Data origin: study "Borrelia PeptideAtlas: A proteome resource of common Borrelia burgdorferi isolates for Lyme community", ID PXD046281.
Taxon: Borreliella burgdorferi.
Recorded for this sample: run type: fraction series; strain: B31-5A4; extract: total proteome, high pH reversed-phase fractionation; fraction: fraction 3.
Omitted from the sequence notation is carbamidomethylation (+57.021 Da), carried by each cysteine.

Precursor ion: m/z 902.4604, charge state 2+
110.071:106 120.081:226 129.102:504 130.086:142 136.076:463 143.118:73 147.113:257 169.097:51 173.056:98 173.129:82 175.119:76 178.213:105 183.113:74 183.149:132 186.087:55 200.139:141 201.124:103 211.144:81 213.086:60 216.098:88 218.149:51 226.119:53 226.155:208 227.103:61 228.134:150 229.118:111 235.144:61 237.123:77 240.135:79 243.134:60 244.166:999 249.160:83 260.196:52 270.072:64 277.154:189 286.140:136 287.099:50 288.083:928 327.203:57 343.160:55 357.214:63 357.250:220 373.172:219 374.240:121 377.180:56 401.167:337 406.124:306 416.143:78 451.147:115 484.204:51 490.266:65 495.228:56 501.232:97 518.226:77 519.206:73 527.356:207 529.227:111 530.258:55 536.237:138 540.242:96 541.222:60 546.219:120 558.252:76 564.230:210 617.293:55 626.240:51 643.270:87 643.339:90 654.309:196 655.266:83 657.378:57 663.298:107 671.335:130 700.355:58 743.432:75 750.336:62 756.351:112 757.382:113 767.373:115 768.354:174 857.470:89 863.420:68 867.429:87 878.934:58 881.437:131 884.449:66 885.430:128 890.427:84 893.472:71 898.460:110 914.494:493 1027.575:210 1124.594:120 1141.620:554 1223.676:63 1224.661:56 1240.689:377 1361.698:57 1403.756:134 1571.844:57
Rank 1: N(+0.98)GDLYVNLGNTDGIIPK
Confidence in the match: 0.99
Mods: deamidation on N1
Elemental formula: C79H126N20O28
Mass error: +0.7 ppm
Intensity explained: 62%
Bond coverage: 13 of 16
Measured neutral mass: 1802.906 Da
Order not fixed by the main ion series: N1-G2, T11-D12, G13-I14
Fragment matches: 244.17 y2, 288.08 b3, 1141.62 y11, 129.10 y1-H2O, 914.49 y9, 136.08 Y immonium, 1240.69 y12, 401.17 b4, 147.11 y1, 357.25 y3, 373.17 a4, 564.23 b5, 1027.58 y10, 226.16 y2-H2O, 527.36 y5, 277.15 LY internal, 228.13 NL internal, 130.09 y1-NH3, 200.14 NL-CO internal, 536.24 a5, 286.14 GDL internal, 1403.76 y13, 183.15 IP-CO internal, 546.22 b5-H2O, 1124.59 y11-NH3, 229.12 DL internal, 663.30 b6, 201.12 DL-CO internal, 173.06 b2, 857.47 y8, 216.10 NT internal, 890.43 b8, 249.16 LY-CO internal, 211.14 IP internal, 743.43 y7, 490.27 LYVN internal, 270.07 b3-H2O, 327.20 VNL internal, 377.18 YVN internal